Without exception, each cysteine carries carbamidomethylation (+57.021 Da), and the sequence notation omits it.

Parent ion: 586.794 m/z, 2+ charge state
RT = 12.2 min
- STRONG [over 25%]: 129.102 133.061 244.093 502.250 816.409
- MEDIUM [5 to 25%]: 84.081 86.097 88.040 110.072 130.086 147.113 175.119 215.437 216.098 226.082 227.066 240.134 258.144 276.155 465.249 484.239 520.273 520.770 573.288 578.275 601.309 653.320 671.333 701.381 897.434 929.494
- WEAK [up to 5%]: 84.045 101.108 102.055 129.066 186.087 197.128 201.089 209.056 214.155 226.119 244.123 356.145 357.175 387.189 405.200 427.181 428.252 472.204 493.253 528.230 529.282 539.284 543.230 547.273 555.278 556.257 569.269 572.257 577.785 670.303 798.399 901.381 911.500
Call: DQIDKAPEEK
Chance of being right: 99%
Bonds covered: 9 of 9 | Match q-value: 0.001 | From protein: Elongation factor Tu (tuf, Q0RRS3) | Species: Frankia alni | Observed mass: 1171.573 Da | Peptide ends: one end was not made by the enzyme
Fragment matches:
147.11	y1+
276.16	y2+
405.20	y3+
502.25	y4+
573.29	y5+
701.38	y6+
816.41	y7+
929.49	y8+
465.25	y8++
529.28	y9++
244.09	b2+
357.18	b3+
472.20	b4+
671.33	b6+
897.43	b8+
129.10	y1-H2O+
130.09	y1-NH3+
258.14	y2-H2O+
387.19	y3-H2O+
484.24	y4-H2O+
555.28	y5-H2O+
556.26	y5-NH3+
798.40	y7-H2O+
520.27	y9-H2O++
520.77	y9-NH3++
226.08	b2-H2O+
227.07	b2-NH3+
653.32	b6-H2O+
88.04	a1+
216.10	a2+
577.79	precursor-H2O++
578.28	precursor-NH3++
356.15	int PEE
427.18	int APEE
428.25	int IDKA
84.05	E-H2O immonium
84.08	K-NH3 immonium
86.10	L/I immonium
101.11	K immonium
102.06	E immonium

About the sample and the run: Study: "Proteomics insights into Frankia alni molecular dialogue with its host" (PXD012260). Sample organism: Frankia alni ACN14a. Experimental condition: strain: ACN14a. Digestion was done with trypsin. Which instrument? Q Exactive.